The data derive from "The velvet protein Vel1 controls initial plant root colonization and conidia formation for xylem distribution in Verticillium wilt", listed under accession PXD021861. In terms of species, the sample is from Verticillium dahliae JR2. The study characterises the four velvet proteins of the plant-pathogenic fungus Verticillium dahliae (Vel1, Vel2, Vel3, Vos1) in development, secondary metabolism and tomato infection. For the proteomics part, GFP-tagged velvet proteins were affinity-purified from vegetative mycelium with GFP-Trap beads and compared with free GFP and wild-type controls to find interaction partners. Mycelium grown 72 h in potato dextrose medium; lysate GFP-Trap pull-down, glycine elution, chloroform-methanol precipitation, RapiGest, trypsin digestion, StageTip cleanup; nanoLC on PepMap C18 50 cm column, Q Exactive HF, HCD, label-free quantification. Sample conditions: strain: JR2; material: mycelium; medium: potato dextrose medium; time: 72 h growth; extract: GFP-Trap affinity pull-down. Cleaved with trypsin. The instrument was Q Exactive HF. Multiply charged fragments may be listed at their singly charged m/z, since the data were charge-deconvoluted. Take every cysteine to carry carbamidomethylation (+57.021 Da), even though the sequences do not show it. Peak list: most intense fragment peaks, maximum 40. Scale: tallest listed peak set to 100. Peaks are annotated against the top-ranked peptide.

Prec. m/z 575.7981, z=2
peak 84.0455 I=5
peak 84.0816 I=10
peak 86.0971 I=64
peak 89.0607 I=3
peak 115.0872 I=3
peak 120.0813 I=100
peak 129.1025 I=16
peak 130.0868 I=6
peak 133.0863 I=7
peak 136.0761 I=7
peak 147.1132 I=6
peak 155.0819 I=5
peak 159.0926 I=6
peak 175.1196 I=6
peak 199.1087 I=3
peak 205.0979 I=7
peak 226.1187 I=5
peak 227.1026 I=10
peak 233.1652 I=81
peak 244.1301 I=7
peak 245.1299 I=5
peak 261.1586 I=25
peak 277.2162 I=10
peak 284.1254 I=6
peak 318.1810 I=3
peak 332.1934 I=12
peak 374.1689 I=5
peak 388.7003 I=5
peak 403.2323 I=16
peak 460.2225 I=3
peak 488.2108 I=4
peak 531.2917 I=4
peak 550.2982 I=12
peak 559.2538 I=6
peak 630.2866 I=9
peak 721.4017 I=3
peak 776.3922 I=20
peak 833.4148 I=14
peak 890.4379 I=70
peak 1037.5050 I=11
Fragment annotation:
mz,ion
84.05,imm(E-H2O)
84.08,imm(K-NH3)
86.10,imm(L/I)
120.08,imm(F)
129.10,y1-H2O
130.09,y1-NH3
147.11,y1
155.08,GP internal
199.11,PE-CO internal
205.10,FG internal
227.10,PE internal
233.17,a2
244.13,y2-NH3
261.16,b2
284.13,GPE internal
318.18,b3
332.19,y3
374.17,PEF internal
388.70,y7^2+
403.23,y4
550.30,y5
630.29,PEFAAN internal
776.39,y7
833.41,y8
890.44,b9
1037.51,y10
Proposed peptide: LFGGPEFAANK (very high)
Modifications: none | Calculated monoisotopic mass: 1149.5819 Da | Precursor error: -0.2 ppm | Precursor neutral mass: 1149.582 Da